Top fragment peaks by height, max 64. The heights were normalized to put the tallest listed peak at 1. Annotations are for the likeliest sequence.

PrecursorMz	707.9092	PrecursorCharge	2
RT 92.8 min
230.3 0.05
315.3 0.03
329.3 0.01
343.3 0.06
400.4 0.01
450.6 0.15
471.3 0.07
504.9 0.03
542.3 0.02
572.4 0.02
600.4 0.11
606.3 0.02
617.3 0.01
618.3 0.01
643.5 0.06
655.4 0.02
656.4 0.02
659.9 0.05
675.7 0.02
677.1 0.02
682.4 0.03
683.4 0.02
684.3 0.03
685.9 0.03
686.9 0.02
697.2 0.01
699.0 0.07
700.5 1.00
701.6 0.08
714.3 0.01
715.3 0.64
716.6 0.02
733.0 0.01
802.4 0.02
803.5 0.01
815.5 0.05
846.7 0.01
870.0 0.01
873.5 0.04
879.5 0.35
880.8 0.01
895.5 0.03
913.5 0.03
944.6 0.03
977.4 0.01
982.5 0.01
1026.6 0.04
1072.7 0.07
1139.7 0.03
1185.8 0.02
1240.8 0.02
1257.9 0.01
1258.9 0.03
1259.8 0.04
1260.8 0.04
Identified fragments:
mz,ion
315.3,a1
343.3,b1
471.3,b2
572.4,a3
600.4,b3
682.4,y6-18
699.0,parent-18^2+
700.5,y6
701.6,y6 M+1
715.3,b4
815.5,y7
895.5,b6-18
913.5,b6
944.6,y8
1026.6,b7
1072.7,y9
1139.7,b8
1240.8,b9
Hits:
#1 (+229.16)-LQEDPTLLTR	99%
PTMs: a TMT 6/10/11-plex tag on the N-terminus | Chemical formula: C59[13C]4H108N15[15N]O20 | Monoisotopic mass: 1413.8030 Da | Error: +0.6 ppm | Intensity explained: 65% | Bond coverage: 8 of 9 | Species: Paratrimastix pyriformis | Measured neutral mass: 1413.804 Da | Residues whose order the peaks leave open: P5-T6

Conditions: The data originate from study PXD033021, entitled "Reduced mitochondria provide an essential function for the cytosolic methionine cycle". Species of origin: Paratrimastix pyriformis. Conditions of this sample: material: cells; tmt channels: differential centrifugation subcellular fractions (LOPIT). enzyme=trypsin. Fragment spectra were generated by CID and measured on Orbitrap Fusion. Fragment tolerance: 0.5 m/z.